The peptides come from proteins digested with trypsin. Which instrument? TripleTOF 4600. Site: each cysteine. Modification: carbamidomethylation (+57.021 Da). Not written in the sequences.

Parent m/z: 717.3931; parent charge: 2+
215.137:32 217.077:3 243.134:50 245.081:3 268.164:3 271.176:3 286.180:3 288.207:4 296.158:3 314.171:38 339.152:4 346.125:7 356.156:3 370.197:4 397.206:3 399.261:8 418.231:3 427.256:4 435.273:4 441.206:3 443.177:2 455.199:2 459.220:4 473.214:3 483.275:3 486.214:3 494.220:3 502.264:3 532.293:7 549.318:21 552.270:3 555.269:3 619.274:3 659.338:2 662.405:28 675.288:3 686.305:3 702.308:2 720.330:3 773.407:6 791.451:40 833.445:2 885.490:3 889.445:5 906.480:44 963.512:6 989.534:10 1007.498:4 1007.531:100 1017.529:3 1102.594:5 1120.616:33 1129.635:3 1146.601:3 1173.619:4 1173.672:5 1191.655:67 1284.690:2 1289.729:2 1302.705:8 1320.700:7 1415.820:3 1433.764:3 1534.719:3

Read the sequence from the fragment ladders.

A precursor at m/z 717.3931 with charge 2+ means a neutral mass of 1432.772 Da.

y series, C-terminal end first, starting from the mass of water plus a proton (19.018):
y2 288.207: +269.189 = a gap that fits L/I + R (order open)
y3 435.273: +147.066 = F
y4 549.318: +114.045 = N
y5 662.405: +113.087 = L/I
y6 791.451: +129.046 = E
y7 906.480: +115.029 = D
y8 1007.531: +101.051 = T
y9 1120.616: +113.085 = L/I
y10 1191.655: +71.039 = A
y11 1320.700: +129.045 = E
From the last y ion to the whole peptide (MH+): 113.08 = L/I

b ladder (N-terminus first), start = proton (1.007):
b2 243.134: +242.127 = a gap that fits E + L/I, or K + N (order open)
b3 314.171: +71.037 = A
b4 427.256: +113.085 = L/I

These singly charged ions give only part of the sequence: LEALTDELNF<gap 269.189>. Each L may be isoleucine.

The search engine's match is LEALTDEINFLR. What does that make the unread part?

LR weighs 269.185, for the gap of 269.189.
Calculated mass 1432.756 Da; observed 1432.772 Da.

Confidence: confident, 99%
Annotated peaks: 215.14 = a2, 243.13 = b2, 245.08 = int. DE, 271.18 = y2-NH3, 286.18 = a3, 288.21 = y2, 296.16 = b3-H2O, 314.17 = b3, 427.26 = b4, 435.27 = y3, 532.29 = y4-NH3, 549.32 = y4, 662.41 = y5, 791.45 = y6, 889.45 = y7-NH3, 906.48 = y7, 989.53 = y8-H2O, 1007.53 = y8, 1102.59 = y9-H2O, 1120.62 = y9, 1146.60 = b10, 1173.62 = y10-H2O, 1191.66 = y10, 1302.71 = y11-H2O, 1320.70 = y11